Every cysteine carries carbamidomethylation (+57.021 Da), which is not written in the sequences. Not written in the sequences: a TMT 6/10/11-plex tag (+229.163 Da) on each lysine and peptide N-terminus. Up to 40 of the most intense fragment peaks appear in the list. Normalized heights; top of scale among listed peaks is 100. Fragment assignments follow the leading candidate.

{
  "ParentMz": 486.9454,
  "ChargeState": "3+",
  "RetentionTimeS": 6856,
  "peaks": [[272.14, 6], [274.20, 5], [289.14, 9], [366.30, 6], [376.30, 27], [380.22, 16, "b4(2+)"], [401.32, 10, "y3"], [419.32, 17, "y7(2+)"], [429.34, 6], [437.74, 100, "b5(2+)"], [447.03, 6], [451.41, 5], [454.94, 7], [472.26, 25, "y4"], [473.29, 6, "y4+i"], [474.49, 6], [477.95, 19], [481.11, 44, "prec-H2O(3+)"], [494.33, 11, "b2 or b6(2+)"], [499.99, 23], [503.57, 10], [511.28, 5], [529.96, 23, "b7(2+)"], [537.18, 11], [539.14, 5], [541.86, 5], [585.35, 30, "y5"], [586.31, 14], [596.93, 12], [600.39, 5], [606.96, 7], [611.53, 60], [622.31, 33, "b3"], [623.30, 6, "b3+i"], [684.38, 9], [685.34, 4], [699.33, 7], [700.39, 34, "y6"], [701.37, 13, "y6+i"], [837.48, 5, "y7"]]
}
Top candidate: TYQHDLALLR
P(correct): 0.99
Other contenders: none
Chemical formula: C63[13C]4H108N17[15N]O18; Calculated mass: 1457.8194 Da; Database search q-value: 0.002; Protein: Coagulation factor XII (F12, D3ZTE0); Location: 438-447; Precursor neutral mass: 1457.814 Da; Residues whose order the peaks leave open: T1-Q3, L8-R10

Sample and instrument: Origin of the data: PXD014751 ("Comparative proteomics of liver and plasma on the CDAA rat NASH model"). The sample comes from Rattus norvegicus. Conditions of this sample: strain: Han Wistar (RjHan:WI); time: 12 weeks on diet; diet: CDAA and CSAA animals mixed in one TMT plex. The proteins underwent trypsin digestion. Note that the data were acquired on Orbitrap Fusion Lumos with CID fragmentation. Fragments were measured at unit resolution, so match them within 0.5 m/z.